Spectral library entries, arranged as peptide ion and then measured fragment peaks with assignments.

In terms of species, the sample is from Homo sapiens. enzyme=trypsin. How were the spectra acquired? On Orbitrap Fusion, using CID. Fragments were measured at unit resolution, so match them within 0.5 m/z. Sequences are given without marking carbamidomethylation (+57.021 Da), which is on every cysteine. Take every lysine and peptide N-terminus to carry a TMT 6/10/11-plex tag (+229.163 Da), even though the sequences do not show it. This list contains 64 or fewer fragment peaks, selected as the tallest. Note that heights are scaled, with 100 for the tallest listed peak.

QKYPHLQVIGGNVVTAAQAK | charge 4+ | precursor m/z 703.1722
-----
  376.4 20 [y1]
  377.4 3 [y1 iso1]
  446.6 2
  447.5 16 [y2]
  448.5 3 [y2 iso1]
  557.2 2
  558.5 3
  574.4 2
  575.5 18 [y3]
  576.6 2 [y3 iso1]
  586.8 2
  590.4 13
  599.0 8 [b12+++]
  608.2 4
  616.2 2
  622.7 4
  624.4 2
  629.4 2
  630.6 2
  632.1 24 [b13+++]
  636.5 3
  646.1 24
  647.8 2
  651.4 5
  655.8 2
  659.3 2
  662.0 3
  665.1 34 [b14+++]
  668.2 5
  670.1 2
  671.2 4
  672.4 4
  676.3 7
  678.4 2
  679.4 3
  681.7 14
  683.6 3
  685.3 6
  686.8 4
  687.8 3
  688.5 2
  692.6 25
  694.5 4
  716.5 40
  722.4 16 [b16+++]
  726.9 2
  740.0 2
  746.0 42 [b17+++]
  750.0 2
  751.6 4
  779.2 2
  788.8 64 [b18+++]
  802.8 2
  806.6 3
  812.4 100 [b10++ or b19+++]
  816.4 2
  818.4 5
  897.8 4 [b12++]
  947.1 8 [b13++]
  996.3 5
  997.0 5
  1047.5 2
  1082.8 3 [b16++]
  1118.3 5 [b17++]
-----
Est. probability: 0.99

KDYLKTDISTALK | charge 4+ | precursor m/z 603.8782
-----
  230.2 3
  351.7 15 [b2++]
  376.3 25 [y1]
  377.3 6 [y1 iso1]
  433.3 3
  452.7 5
  473.4 3
  477.3 3
  489.4 21 [y2]
  490.4 5 [y2 iso1]
  491.3 14
  497.2 3
  502.3 11
  511.8 3
  518.2 100 [b7+++]
  537.7 16
  538.6 3
  540.6 3
  547.3 3
  554.2 3
  555.7 8 [b8+++]
  560.3 7 [y3]
  568.3 9
  570.2 4
  573.4 4
  574.8 9
  577.3 3
  578.7 5
  579.8 4
  581.9 5
  583.0 6
  584.7 8 [b9+++]
  586.4 6
  587.7 4
  588.4 4
  589.3 9
  590.4 8
  591.7 9
  592.8 11
  595.1 25
  611.3 11
  612.7 6
  618.3 5
  627.4 3
  632.5 3
  636.2 7
  640.0 3
  642.2 12 [b11+++]
  658.8 7
  661.1 27
  679.9 8 [b12+++]
  699.3 5
  717.9 14 [y9++]
  728.5 5
  737.3 5
  747.3 6
  748.4 4
  753.3 37
  776.4 5
  808.4 4
  855.7 7
  856.6 8
  861.4 16 [y6]
  862.5 6 [y6 iso1]
-----
Est. probability: 0.99